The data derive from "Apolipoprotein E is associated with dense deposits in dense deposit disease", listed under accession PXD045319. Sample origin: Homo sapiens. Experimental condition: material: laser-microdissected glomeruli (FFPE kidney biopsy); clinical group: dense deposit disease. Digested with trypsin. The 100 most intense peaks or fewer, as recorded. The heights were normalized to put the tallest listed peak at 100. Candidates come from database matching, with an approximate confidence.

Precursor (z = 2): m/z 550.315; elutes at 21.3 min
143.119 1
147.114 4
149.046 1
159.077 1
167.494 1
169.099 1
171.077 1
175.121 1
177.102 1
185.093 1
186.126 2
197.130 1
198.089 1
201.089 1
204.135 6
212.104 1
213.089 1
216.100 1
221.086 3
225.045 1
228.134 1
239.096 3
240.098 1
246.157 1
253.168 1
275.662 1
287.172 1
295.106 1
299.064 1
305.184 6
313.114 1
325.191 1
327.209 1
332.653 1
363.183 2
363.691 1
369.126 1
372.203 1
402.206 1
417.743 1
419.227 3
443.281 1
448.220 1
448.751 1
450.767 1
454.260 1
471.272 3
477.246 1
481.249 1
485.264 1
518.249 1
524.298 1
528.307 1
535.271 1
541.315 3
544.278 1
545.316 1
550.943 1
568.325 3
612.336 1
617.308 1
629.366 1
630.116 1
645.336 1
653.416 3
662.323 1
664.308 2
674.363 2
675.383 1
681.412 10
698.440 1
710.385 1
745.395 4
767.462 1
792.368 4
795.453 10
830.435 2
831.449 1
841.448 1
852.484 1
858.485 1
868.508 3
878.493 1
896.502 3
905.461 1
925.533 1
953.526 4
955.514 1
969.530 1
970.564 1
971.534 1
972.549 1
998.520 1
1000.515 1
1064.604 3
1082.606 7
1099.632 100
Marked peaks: 147.114 y1, 186.126 y2-18, 204.135 y2, 253.168 b2-17, 275.662 b6-18(2+), 287.172 y3-18, 305.184 y3, 325.191 internal PLN, 402.206 y4-17, 419.227 y4, 448.751 b9(2+), 471.272 b5, 485.264 y10-17(2+), 541.315 precursor-18(2+), 568.325 b6, 612.336 y6-17, 629.366 y6, 653.416 a7, 681.412 b7, 767.462 a8, 795.453 b8, 830.435 y9, 868.508 a9, 878.493 b9-18, 896.502 b9, 925.533 a10, 953.526 b10, 969.530 y10-17, 1099.632 precursor
Shortlist:
1. LRGGSPLNTGK [near certain, 99%]
PTMs: none
Elemental formula: C46H82N16O15
Theoretical neutral mass: 1098.6146 Da
Share of listed intensity explained: 73%
Bonds covered: 7 of 10
Source protein: Collagen alpha-3(VI) chain (COL6A3, P12111)
Location: 1508-1518
Protein's organism: Homo sapiens
Order not fixed by the main ion series: L1-R2, G3-S5